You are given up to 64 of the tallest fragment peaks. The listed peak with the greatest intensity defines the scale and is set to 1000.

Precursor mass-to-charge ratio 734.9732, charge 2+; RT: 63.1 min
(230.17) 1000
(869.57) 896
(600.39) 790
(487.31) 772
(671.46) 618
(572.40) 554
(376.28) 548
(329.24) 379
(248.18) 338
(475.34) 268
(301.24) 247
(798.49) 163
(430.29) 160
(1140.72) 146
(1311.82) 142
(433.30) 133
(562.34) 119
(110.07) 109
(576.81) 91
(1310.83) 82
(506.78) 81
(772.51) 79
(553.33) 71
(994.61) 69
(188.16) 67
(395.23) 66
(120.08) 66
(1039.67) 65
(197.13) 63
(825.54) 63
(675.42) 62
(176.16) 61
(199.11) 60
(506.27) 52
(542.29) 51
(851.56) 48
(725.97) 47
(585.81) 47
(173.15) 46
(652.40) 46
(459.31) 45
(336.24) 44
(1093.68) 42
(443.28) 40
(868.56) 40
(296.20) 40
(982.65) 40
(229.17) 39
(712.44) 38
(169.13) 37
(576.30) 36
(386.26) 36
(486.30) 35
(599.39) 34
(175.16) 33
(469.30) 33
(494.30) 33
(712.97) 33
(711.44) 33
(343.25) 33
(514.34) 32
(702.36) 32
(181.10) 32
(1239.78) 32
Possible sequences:
* (tmt)-VTGIPTPVVK(tmt) | very high, 99%
Modified residues: a TMT 6/10/11-plex tag on the N-terminus and a TMT 6/10/11-plex tag on K10
Precursor mass error: -7.6 ppm
Matched intensity: 76%
From protein: Titin (TTN, A0A5F5PKC5)
Position in protein: 127-136
Stretches of unproven order: P7-V8
Identified fragments: 169.13: int PV-CO | 181.10: int PT-H2O | 197.13: int PV | 199.11: int PT | 230.17: cleaved tag | 296.20: int PVV | 301.24: a1 | 329.24: b1 | 376.28: y1 | 395.23: int PTPV | 430.29: b2 | 459.31: a3 | 469.30: b3-H2O | 475.34: y2 | 487.31: b3 | 494.30: int PTPVV | 572.40: a4 | 600.39: b4 | 671.46: y4 | 725.97: prec-H2O^2 | 772.51: y5 | 798.49: b6 | 851.56: y6-H2O | 869.57: y6 | 982.65: y7 | 994.61: b8 | 1039.67: y8 | 1093.68: b9 | 1140.72: y9
Likely co-fragmented peptide: (tmt)-VSHVSTGGGASLELLEGK(tmt) [z=3] - 433.30: y2 | 553.33: b3 | 562.34: y3 | 652.40: b4 | 675.42: y4

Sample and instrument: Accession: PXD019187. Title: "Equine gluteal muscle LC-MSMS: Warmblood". The sample originates from Equus caballus. The peptides result from digestion with trypsin. The experiment used Q Exactive HF as its mass spectrometer.